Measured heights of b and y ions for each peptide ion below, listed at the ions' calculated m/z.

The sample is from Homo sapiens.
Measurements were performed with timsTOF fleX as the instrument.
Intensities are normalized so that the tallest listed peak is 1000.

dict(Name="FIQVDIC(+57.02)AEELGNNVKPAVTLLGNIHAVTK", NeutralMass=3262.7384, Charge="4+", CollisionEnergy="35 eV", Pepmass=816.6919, productMz=[389.218, 488.287, 555.325, 716.398, 839.473, 876.428, 973.563, 1065.641, 1094.626], I=[714, 768, 750, 696, 661, 179, 1000, 786, 357], annotation=["b3+", "b4+", "y5+", "b6+", "y8+", "b7+", "y19++", "y10+", "y21++"])

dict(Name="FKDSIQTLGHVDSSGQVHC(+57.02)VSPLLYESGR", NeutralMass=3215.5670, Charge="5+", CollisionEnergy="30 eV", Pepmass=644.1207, productMz=[232.140, 319.172, 448.215, 611.278, 724.362, 934.499, 968.979, 1142.045, 1142.542], I=[481, 393, 267, 674, 1000, 771, 156, 326, 148], annotation=["y2+", "y3+", "y4+", "y5+", "y6+", "y8+", "b18++", "b21++", "y21++"])

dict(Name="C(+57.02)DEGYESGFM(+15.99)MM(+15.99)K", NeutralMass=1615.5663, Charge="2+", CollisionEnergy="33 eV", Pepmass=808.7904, productMz=[276.065, 405.107, 425.189, 572.224, 625.192, 719.292, 776.314, 841.267, 863.346, 992.389, 1155.452, 1212.473, 1323.433, 1341.516], I=[253, 782, 816, 241, 494, 126, 517, 1000, 299, 103, 448, 552, 264, 345], annotation=["b2+", "b3+", "y3+", "y4+", "b5+", "y5+", "y6+", "b7+", "y7+", "y8+", "y9+", "y10+", "b11+", "y11+"])

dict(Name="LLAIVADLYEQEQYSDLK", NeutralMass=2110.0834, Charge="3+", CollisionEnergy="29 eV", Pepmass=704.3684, productMz=[298.213, 375.224, 411.297, 462.256, 510.365, 570.264, 581.402, 625.319, 696.429, 753.378, 809.513, 850.904, 882.420, 942.965, 972.576, 1010.479, 1101.619, 1139.521, 1229.678, 1302.585], I=[600, 363, 975, 688, 575, 525, 638, 600, 600, 550, 450, 1000, 375, 688, 575, 712, 462, 475, 375, 562], annotation=["b3+", "y3+", "b4+", "y4+", "b5+", "y9++", "b6+", "y5+", "b7+", "y6+", "b8+", "y14++", "y7+", "y16++", "b9+", "y8+", "b10+", "y9+", "b11+", "y10+"])

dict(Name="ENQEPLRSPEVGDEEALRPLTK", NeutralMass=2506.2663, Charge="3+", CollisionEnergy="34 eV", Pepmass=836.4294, productMz=[458.297, 501.194, 586.320, 614.830, 668.828, 727.482, 798.520, 890.903, 1004.047, 1025.495, 1068.568, 1171.632, 1180.559, 1181.088, 1279.628], I=[677, 473, 656, 624, 807, 548, 204, 108, 301, 1000, 720, 247, 344, 409, 667], annotation=["y4+", "b4+", "y10++", "y11++", "b12++", "y6+", "y7+", "b16++", "y18++", "b18++", "y19++", "y10+", "b10+", "b21++", "b11+"])

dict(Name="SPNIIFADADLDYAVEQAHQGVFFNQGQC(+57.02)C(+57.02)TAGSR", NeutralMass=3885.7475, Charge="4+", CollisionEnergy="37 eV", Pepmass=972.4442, productMz=[319.172, 390.210, 406.163, 412.219, 491.257, 525.303, 562.732, 619.754, 651.288, 672.372, 693.288, 743.409, 766.822, 811.319, 858.436, 939.377, 977.426, 996.399, 1044.500, 1124.457, 1128.532, 1178.066, 1191.029, 1226.548, 1238.500, 1251.600, 1272.611, 1325.135, 1365.593, 1382.156, 1506.711], I=[505, 614, 960, 544, 436, 426, 653, 1000, 109, 436, 653, 525, 832, 782, 119, 624, 376, 762, 89, 446, 713, 446, 446, 228, 248, 604, 525, 743, 238, 406, 267], annotation=["y3+", "y4+", "y7++", "b4+", "y5+", "b5+", "y10++", "y11++", "y6+", "b6+", "y12++", "b7+", "y13++", "y7+", "b8+", "y8+", "y17++", "y9+", "b10+", "y10+", "b21++", "b22++", "y21++", "y22++", "y11+", "b23++", "b12+", "b24++", "y24++", "b25++", "b14+"])

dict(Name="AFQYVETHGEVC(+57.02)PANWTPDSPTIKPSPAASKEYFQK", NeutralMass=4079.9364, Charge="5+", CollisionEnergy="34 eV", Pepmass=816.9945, productMz=[510.235, 581.762, 609.303, 631.296, 676.846, 714.346, 738.346, 852.378, 896.486, 940.002, 945.417, 1046.042, 1096.565, 1162.516, 1189.605, 1244.547, 1246.626, 1261.585, 1421.615], I=[722, 569, 708, 806, 736, 389, 153, 708, 792, 708, 861, 292, 1000, 319, 833, 361, 444, 597, 319], annotation=["b4+", "b10++", "b5+", "b11++", "y12++", "y5+", "b6+", "b15++", "y16++", "y17++", "b16++", "y19++", "y20++", "b10+", "y21++", "b22++", "y22++", "b11+", "b12+"])

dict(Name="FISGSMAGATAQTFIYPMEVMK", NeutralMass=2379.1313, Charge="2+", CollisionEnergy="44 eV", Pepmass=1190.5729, productMz=[377.222, 506.264, 623.286, 694.323, 734.358, 751.344, 822.381, 897.421, 923.429, 994.466, 1010.505, 1122.525, 1157.573, 1223.573, 1258.621, 1457.717, 1483.725, 1558.764], I=[117, 805, 117, 740, 286, 468, 559, 1000, 286, 701, 143, 143, 792, 377, 610, 792, 117, 260], annotation=["y3+", "y4+", "b6+", "b7+", "y6+", "b8+", "b9+", "y7+", "b10+", "b11+", "y8+", "b12+", "y9+", "b13+", "y10+", "y12+", "b15+", "y13+"])

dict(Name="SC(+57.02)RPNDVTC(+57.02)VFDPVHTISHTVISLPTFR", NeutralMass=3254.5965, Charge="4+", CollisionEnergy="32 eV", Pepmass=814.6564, productMz=[415.185, 520.288, 595.258, 633.372, 685.893, 720.404, 726.306, 730.294, 736.417, 804.946, 829.362, 833.488, 903.007, 930.410, 932.556, 960.521, 1033.604, 1034.055, 1083.589, 1090.440, 1112.007, 1162.531, 1163.604, 1170.663, 1189.509, 1214.128, 1257.695], I=[906, 562, 802, 479, 510, 896, 729, 260, 1000, 542, 240, 604, 344, 250, 302, 552, 542, 448, 583, 396, 198, 635, 417, 406, 354, 427, 104], annotation=["b7++", "y4+", "b10++", "y5+", "y12++", "y6+", "b12++", "b6+", "y13++", "y14++", "b7+", "y7+", "y16++", "b8+", "y8+", "y17++", "y9+", "y18++", "y19++", "b9+", "b19++", "b20++", "y20++", "y10+", "b10+", "y21++", "y11+"])

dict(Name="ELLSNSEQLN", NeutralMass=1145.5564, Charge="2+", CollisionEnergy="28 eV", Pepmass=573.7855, productMz=[243.134, 374.203, 443.250, 503.246, 590.278, 644.325, 704.321, 773.368, 791.353, 901.426, 904.437, 1014.510], I=[955, 227, 795, 159, 591, 205, 625, 1000, 261, 716, 477, 330], annotation=["b2+", "y3+", "b4+", "y4+", "y5+", "b6+", "y6+", "b7+", "y7+", "b8+", "y8+", "b9+"])

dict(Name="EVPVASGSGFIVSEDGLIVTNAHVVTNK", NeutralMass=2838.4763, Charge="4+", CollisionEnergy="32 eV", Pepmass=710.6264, productMz=[326.171, 461.272, 492.267, 496.277, 541.801, 560.340, 598.343, 683.396, 697.399, 727.362, 740.910, 784.384, 805.431, 848.947, 882.479, 898.481, 931.452, 955.023, 983.527, 1044.536, 1057.068, 1082.595, 1100.584, 1195.679, 1208.129], I=[333, 132, 583, 729, 521, 438, 632, 674, 174, 76, 694, 285, 1000, 674, 181, 500, 382, 312, 236, 361, 417, 403, 465, 347, 472], annotation=["b3+", "y4+", "y9++", "b5+", "y10++", "y5+", "y11++", "y13++", "y6+", "b8+", "y14++", "b9+", "y15++", "y16++", "y8+", "y17++", "b10+", "y18++", "y9+", "b11+", "y20++", "y10+", "y21++", "y11+", "y24++"])

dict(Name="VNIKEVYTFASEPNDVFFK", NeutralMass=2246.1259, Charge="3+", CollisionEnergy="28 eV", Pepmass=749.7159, productMz=[433.724, 441.250, 474.263, 498.245, 540.318, 541.761, 547.798, 577.280, 583.316, 584.340, 626.832, 650.814, 655.345, 683.409, 691.354, 769.388, 846.472, 866.441, 947.520, 995.483, 1051.017, 1082.515, 1094.588, 1153.552, 1165.625, 1381.700, 1401.668], I=[387, 220, 476, 250, 387, 548, 369, 411, 405, 411, 1000, 333, 149, 476, 696, 256, 274, 655, 280, 131, 327, 339, 161, 125, 280, 161, 232], annotation=["y7++", "y3+", "b8++", "y8++", "y4+", "y9++", "b9++", "y10++", "b10++", "b5+", "b11++", "y11++", "y5+", "b6+", "b12++", "y6+", "b7+", "y7+", "b8+", "y8+", "b18++", "y9+", "b9+", "y10+", "b10+", "b12+", "y12+"])

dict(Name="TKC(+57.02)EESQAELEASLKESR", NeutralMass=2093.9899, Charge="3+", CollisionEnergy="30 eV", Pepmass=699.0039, productMz=[390.181, 395.725, 519.289, 648.266, 653.285, 680.857, 719.405, 735.298, 788.894, 790.442, 853.416, 863.356, 919.484, 933.431, 934.393, 997.478, 1161.611, 1176.520, 1232.648, 1360.707, 1376.600], I=[581, 925, 419, 430, 1000, 817, 548, 118, 570, 387, 839, 452, 613, 699, 258, 462, 301, 204, 97, 194, 323], annotation=["b3+", "y7++", "y4+", "b5+", "b11++", "y12++", "y6+", "b6+", "y14++", "y7+", "y15++", "b7+", "y8+", "y16++", "b8+", "y17++", "y10+", "b10+", "y11+", "y12+", "b12+"])